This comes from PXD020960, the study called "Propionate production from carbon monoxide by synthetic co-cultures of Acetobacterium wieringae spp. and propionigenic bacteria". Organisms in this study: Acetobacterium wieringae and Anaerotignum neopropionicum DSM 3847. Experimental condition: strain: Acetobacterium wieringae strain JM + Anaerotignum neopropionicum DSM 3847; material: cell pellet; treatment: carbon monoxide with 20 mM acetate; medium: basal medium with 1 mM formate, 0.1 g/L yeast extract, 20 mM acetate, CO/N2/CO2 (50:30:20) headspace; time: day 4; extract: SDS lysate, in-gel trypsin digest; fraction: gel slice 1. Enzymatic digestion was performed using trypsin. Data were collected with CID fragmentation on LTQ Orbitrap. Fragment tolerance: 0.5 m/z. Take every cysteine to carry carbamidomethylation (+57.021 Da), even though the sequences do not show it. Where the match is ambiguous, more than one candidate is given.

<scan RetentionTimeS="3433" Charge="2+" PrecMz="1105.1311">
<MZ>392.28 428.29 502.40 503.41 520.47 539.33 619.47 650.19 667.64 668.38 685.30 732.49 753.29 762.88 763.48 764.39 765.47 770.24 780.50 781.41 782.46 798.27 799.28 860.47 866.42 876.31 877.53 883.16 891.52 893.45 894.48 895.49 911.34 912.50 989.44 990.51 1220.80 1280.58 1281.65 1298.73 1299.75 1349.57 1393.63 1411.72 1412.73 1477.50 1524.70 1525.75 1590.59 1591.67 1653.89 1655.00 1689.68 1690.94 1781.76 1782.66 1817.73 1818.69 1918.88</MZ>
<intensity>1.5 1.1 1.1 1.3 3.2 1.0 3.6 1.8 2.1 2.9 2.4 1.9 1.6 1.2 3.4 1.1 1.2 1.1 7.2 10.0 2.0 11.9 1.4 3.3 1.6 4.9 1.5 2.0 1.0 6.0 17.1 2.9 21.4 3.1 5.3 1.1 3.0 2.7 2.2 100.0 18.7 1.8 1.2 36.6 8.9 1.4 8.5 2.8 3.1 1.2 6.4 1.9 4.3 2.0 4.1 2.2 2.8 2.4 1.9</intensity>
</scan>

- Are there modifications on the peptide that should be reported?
  No, nothing to report.

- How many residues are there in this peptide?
  Residues: 20.

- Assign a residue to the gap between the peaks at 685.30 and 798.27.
  For a gap of 112.97, the match is leucine or isoleucine (L/I), with residue mass 113.08.

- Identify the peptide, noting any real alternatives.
  ISNIQEILPVLEQIVQTGSK
Match confidence: almost certain, 99%

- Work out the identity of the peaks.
  1298.73 y12
1411.72 y13
911.34 b8
1299.75 y12 iso1
894.48 b8-NH3
798.27 b7
781.41 b7-NH3
1412.73 y13 iso1
1524.70 y14
780.50 b7-H2O
1653.89 y15
893.45 b8-H2O
989.44 y9
1689.68 b15
1781.76 y16
619.47 y6
860.47 y8
912.50 b8 iso1
1590.59 b14
1220.80 b11
895.49 b8-NH3 iso1
668.38 b6-NH3
1817.73 b16
1525.75 y14 iso1
1280.58 y12-H2O
685.30 b6
1818.69 b16 iso1
1782.66 y16 iso1
782.46 b7-NH3 iso1
1655.00 y15 iso1
799.28 b7 iso1
1591.67 b14 iso1

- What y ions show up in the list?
  y6, y8, y9, y12, y13, y14, y15 and y16.

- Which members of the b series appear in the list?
  b6, b7, b8, b11, b14, b15 and b16.

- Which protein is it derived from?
  Chaperonin GroEL (groL, A0A1F2PEH1, Acetobacterium wieringae), residues 225 to 244.